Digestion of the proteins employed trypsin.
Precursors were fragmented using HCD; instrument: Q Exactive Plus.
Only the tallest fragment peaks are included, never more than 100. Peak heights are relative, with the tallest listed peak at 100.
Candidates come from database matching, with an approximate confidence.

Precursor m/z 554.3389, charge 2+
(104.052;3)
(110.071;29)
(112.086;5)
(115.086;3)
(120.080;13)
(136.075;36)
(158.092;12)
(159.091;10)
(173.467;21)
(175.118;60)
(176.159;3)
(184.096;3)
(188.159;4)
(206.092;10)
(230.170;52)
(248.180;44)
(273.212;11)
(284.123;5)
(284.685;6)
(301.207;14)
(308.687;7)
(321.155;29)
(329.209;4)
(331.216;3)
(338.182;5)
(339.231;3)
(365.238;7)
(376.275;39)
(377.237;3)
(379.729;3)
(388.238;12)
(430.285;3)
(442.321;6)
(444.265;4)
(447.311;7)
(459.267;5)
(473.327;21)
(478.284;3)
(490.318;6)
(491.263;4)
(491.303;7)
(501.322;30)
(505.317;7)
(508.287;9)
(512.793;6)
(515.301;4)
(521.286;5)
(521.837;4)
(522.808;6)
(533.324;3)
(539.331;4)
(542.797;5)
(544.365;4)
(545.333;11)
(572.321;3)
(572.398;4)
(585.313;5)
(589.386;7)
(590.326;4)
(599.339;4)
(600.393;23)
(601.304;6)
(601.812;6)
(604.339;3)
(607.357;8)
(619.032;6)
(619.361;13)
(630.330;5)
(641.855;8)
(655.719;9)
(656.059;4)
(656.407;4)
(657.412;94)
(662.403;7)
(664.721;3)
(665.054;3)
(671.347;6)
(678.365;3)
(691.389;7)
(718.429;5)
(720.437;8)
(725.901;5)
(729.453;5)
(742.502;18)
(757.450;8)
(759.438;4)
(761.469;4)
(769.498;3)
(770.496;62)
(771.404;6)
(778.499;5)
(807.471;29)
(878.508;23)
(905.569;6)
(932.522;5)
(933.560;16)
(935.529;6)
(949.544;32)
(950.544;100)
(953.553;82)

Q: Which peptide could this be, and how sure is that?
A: [TMT6plex]-ASLVGLYR
Chance of being right: 99%

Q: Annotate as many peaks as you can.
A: b_5 (657.412); b_6 (770.496); y_1 (175.118); tag ion (230.170); immonium Y (136.075); b_3 (501.322); y_2-17 (321.155); y_7 (807.471); b_4 (600.393); a_3 (473.327); a_6 (742.502); b_7 (933.560); b_1 (301.207); b_2 (388.238); y_1-17 (158.092); a_1 (273.212); p-18^2+ (545.333); y_4 (508.287); y_6 (720.437); y_5 (607.357); a_7 (905.569); y_2 (338.182); immonium R-17 (112.086); a_4 (572.398); y_4-17 (491.263); y_5-17 (590.326)

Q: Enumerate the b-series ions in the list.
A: b1, b2, b3, b4, b5, b6 and b7.